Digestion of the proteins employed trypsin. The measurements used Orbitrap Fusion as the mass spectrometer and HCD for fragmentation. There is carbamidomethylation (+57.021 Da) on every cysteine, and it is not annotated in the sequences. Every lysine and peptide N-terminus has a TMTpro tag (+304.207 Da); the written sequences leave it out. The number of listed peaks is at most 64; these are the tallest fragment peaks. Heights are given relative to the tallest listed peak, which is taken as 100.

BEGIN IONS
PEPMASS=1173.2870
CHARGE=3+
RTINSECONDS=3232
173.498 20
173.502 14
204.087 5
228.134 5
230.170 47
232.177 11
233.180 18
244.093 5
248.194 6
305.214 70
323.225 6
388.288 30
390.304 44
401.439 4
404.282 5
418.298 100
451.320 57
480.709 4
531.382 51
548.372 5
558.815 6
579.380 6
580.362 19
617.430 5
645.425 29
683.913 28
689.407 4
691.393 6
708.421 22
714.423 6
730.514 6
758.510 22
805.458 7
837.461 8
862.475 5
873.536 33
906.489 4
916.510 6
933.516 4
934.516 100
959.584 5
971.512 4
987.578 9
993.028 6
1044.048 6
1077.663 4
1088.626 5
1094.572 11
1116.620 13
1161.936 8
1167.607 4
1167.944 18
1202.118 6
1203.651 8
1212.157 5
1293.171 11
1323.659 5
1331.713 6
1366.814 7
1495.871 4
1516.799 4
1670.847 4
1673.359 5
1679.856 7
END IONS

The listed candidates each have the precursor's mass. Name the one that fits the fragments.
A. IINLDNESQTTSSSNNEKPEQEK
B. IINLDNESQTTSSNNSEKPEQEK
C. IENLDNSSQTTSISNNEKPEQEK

Candidate A, IINLDNESQTTSSSNNEKPEQEK.

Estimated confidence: 99%
Ion assignments:
y5	934.52
b1	418.30
whole tag	305.21
y1	451.32
b2	531.38
a1	390.30
b5	873.54
b3	645.43
y6(2+)	683.91
b4	758.51
y3	708.42
y2	580.36
precursor-17(3+) isotope	1167.94
b7	1116.62
b6	987.58
b8	1203.65
y4	837.46
y8(2+)	805.46
y6	1366.81
a4	730.51
b9	1331.71
y5-18	916.51
y3-17	691.39
y12(2+)	993.03
int IN	228.13
a6	959.58
y9(2+)	862.48
a3	617.43
int NE	244.09
a7	1088.63
precursor-17(3+)	1167.61
y7	1495.87